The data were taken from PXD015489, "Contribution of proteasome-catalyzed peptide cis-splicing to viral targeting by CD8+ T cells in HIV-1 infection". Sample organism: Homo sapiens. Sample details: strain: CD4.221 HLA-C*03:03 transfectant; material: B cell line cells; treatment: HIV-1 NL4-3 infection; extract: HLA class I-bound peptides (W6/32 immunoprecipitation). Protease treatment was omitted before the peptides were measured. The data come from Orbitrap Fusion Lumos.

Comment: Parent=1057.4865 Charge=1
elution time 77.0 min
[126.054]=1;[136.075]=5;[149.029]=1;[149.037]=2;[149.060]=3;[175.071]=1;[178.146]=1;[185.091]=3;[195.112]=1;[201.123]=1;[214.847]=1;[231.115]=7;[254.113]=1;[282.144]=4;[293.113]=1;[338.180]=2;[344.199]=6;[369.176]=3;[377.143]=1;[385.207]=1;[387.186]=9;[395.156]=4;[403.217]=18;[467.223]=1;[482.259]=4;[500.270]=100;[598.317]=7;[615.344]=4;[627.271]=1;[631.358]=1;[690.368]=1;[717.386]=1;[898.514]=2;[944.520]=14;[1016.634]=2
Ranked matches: {"SSYGYPPSSL": "90%"}
Theoretical neutral mass: 1056.4764 Da | Mass error: +2.7 ppm | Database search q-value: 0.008 | From protein: YTH domain-containing family protein 3 (YTHDF3, Q7Z739) | Residues: 153-162 | Species: Homo sapiens | Order taken from the database: Y3-G4, P7-L10
Identified fragments:
m/z 500.270: y5
m/z 403.217: y4
m/z 136.075: Imm-Y
m/z 282.144: internal PPS
m/z 395.156: b4
m/z 482.259: y5-H2O
m/z 369.176: internal PPSS
m/z 185.091: internal PS
m/z 195.112: internal PP
m/z 385.207: y4-H2O
m/z 201.123: y2-H2O
m/z 175.071: b2